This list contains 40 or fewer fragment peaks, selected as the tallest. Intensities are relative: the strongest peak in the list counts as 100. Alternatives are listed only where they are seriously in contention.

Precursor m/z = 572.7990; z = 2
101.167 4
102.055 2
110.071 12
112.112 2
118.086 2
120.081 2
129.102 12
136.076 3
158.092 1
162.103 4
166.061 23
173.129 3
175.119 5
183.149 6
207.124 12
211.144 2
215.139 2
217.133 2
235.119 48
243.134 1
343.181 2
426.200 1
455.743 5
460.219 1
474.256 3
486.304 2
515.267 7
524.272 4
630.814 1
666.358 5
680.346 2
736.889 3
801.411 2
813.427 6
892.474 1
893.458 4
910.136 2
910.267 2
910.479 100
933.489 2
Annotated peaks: y1 +R (175.119), y5 (666.358), y6 +F (813.427), y7 +P (910.479), y7++ (455.743), y8++ +H (524.272), b2 +PH (235.119), y1-NH3 (158.092), y7-H2O (892.474), y7-NH3 (893.458), y8-H2O++ (515.267), a2 (207.124), internal PFSQ (460.219), imm(H) (110.071), imm(F) (120.081), imm(Y) (136.076)
Top candidate: PHPFSQLYR
Confidence in the match: 99%
Runners-up: none close
Chemical formula: C54H77N15O13 | Error: +0.8 ppm | Share of listed intensity explained: 72% | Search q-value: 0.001 | From protein: Peptidase M23 (Amuc_0465, B2UNJ1) | Protein's organism: Akkermansia muciniphila | Precursor neutral mass: 1143.583 Da | Cleavage: one end was not made by the enzyme | Residues whose order the peaks leave open: S5-Y8

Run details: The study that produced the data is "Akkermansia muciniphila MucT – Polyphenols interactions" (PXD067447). The sample was obtained from Akkermansia muciniphila ATCC BAA-835. Conditions of this sample: strain: MucT (ATCC BAA-835); material: cells; medium: basal medium; treatment: vehicle control; time: 21 h. Proteolytic enzyme: trypsin. Mass spectrometer Orbitrap Exploris 480, fragmentation HCD.